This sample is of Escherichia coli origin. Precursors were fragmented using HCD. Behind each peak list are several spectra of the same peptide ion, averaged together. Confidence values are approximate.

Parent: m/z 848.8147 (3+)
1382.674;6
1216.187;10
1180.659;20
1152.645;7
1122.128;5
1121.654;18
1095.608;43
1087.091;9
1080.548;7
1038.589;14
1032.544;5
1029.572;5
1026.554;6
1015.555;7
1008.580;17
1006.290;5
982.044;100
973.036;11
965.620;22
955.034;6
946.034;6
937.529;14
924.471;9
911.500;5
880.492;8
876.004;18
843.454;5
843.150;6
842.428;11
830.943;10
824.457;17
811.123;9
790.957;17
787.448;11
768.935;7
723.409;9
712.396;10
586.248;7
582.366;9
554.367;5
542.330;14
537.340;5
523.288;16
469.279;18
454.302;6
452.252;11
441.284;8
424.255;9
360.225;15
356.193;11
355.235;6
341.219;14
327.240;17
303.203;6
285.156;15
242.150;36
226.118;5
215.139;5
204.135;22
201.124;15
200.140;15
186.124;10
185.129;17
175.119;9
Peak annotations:
982.04  y18++
1095.61  y20++
242.15  b3
204.14  y2
1180.66  y22++
876.00  y16++
1121.65  y11
469.28  b5
185.13  b2
327.24  a4
1008.58  y10
824.46  y8
523.29  y5
285.16  int GIN
360.23  y4
201.12  int SI
341.22  int INI
937.53  y9
1038.59  y19++
356.19  int AGIN
787.45  y22+++
973.04  y18-H2O++
452.25  b5-NH3
1216.19  y23++
186.12  y2-H2O
712.40  b13++
1087.09  y20-NH3++
723.41  y7
582.37  b6
811.12  y23+++
441.28  a5
768.94  b14++
946.03  b18-H2O++
355.24  b4
303.20  y3
843.15  precursor-NH3+++
955.03  b18++
1029.57  y19-H2O++
215.14  int LT
554.37  a6
Suggested sequence: IAGINIPDHKH[Carbamidomethyl]AVIALTSIYGVGK
Probability correct: 45%
Lower-ranked matches: IAGINIPDH[Carbamidomethyl]KHAVIALTSIYGVGK (confidence 45%); IAGINIPDHK[Carbamidomethyl]HAVIALTSIYGVGK (confidence 10%)
Positional isomers that this scan does not fully resolve.
Species: Escherichia coli